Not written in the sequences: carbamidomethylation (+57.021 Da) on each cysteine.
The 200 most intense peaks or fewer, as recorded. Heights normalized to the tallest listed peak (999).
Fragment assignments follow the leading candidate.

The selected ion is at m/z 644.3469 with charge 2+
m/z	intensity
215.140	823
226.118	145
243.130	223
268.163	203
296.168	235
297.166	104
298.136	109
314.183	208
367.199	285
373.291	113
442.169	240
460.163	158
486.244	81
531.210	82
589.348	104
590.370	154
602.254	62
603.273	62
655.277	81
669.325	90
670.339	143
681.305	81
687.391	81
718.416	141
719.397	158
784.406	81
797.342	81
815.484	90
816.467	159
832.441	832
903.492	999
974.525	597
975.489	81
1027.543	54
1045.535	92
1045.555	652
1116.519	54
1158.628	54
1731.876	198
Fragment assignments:
589.348,y5
832.441,y7 +NE
903.492,y8 +A
974.525,y9 +A
1045.555,y10 +A
1158.628,y11 +L
243.130,b2 +EL
1027.543,y10-H2O
367.199,b4-H2O
797.342,b8-NH3
215.140,a2
Sequences that fit:
- ELAAANEDTILK, near certain, 99%
Calculated mass: 1286.6718 Da; Error: +5.8 ppm; Explained intensity: 57%; Bond coverage: 6 of 11; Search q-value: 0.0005; Order not fixed by the main ion series: N6-E7, D8-K12

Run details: Sample organism: Xenopus laevis. The sample: material: chromatin immunoprecipitate from sperm nuclei replicated in egg extract; extract: formaldehyde cross-linked chromatin immunoprecipitation, in-gel tryptic digest. Digestion enzyme: trypsin. Data acquired on TripleTOF 4600.